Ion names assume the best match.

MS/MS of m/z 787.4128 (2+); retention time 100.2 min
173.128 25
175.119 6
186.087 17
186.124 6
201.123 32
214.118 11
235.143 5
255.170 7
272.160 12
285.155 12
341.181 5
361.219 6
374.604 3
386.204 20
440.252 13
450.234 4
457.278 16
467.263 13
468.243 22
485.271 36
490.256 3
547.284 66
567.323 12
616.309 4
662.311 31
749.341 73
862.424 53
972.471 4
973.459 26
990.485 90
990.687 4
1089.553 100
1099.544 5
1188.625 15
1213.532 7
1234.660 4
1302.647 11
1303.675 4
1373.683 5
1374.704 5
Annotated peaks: 173.128 a2, 175.119 y1, 186.087 internal AN, 186.124 internal NV-28, 201.123 b2, 214.118 internal NV, 272.160 b3, 285.155 internal ANV, 361.219 y3, 386.204 b4, 457.278 a5, 467.263 b5-18, 468.243 b5-17, 485.271 b5, 490.256 y4, 547.284 y5, 662.311 y6, 749.341 y7, 862.424 y8, 972.471 y9-18, 973.459 y9-17, 990.485 y9, 1089.553 y10, 1188.625 y11
Top candidate: SLANVVQLSN(+0.98)GESVR
Chance of being right: 99%
PTMs: deamidation on N10; Precursor mass error: +0.2 ppm; Matched intensity: 88%; Cleavages seen: 12 of 14; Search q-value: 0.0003; Stretches of unproven order: S1-L2, S13-V14

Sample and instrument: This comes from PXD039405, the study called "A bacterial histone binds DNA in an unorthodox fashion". Whole cell extracts or sucrose-gradient fractions digested with LysC/trypsin (iST PreOmics kit); nano-LC C18 with DMSO/formic acid gradients; data-dependent positive mode on Q Exactive (HCD) or LTQ Orbitrap Velos (CID); MaxQuant label-free quantification. Conditions of this sample: organism: Bdellovibrio bacteriovorus; material: cells; extract: whole cell extract; method: Q Exactive, HCD, 120 min gradient. The proteins had been digested by trypsin. Acquired with HCD fragmentation.